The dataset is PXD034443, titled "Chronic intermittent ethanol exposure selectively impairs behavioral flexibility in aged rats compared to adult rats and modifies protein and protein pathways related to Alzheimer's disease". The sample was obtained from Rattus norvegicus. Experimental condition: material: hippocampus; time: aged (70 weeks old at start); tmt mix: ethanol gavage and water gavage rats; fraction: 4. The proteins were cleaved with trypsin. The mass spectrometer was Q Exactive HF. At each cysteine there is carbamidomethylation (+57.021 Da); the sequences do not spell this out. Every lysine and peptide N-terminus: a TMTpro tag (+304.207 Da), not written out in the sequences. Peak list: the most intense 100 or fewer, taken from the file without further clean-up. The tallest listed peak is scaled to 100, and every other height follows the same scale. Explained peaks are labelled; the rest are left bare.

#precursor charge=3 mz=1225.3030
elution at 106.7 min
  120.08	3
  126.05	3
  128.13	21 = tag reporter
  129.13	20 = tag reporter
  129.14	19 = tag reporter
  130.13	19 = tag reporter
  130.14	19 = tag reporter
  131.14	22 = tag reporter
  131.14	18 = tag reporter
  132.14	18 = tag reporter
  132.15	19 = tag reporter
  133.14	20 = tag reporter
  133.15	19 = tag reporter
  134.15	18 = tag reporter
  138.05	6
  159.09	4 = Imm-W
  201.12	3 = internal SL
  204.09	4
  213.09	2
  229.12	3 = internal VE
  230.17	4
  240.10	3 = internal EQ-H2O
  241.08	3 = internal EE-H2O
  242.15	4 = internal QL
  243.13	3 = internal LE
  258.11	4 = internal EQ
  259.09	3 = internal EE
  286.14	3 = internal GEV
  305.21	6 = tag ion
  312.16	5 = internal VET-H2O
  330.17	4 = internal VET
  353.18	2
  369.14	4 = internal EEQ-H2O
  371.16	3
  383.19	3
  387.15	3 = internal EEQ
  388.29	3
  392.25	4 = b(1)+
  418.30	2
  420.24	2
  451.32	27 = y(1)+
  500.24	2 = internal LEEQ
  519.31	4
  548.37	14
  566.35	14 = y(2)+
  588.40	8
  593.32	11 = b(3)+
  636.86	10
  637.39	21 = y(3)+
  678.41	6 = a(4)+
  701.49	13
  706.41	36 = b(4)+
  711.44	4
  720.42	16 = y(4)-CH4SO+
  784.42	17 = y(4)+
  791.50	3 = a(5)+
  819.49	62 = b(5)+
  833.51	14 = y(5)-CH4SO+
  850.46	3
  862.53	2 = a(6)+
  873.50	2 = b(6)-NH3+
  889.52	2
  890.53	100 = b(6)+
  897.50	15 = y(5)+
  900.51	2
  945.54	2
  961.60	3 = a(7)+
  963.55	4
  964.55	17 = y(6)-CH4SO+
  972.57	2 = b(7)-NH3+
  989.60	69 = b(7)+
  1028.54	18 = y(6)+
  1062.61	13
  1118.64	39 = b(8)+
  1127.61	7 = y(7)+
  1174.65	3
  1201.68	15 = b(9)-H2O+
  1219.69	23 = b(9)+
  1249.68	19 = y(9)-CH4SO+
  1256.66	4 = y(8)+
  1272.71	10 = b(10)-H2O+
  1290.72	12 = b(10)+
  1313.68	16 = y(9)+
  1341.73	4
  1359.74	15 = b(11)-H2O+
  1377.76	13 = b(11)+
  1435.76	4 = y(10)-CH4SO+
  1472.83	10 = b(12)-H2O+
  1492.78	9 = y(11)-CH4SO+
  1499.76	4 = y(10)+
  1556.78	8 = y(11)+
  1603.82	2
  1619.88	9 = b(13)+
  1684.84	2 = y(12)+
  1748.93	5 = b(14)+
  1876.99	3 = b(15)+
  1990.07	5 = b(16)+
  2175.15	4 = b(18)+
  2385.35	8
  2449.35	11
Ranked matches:
1. SSNLLAVETASLEEQLQGWGEVMLM(+15.99)ADK 0.99
Modifications: oxidation on M25; Molecular formula: C147[13C]14H263N35[15N]4O53S2; Mass error: -0.1 ppm; Matched intensity: 87%; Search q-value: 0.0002; Measured neutral mass: 3672.887 Da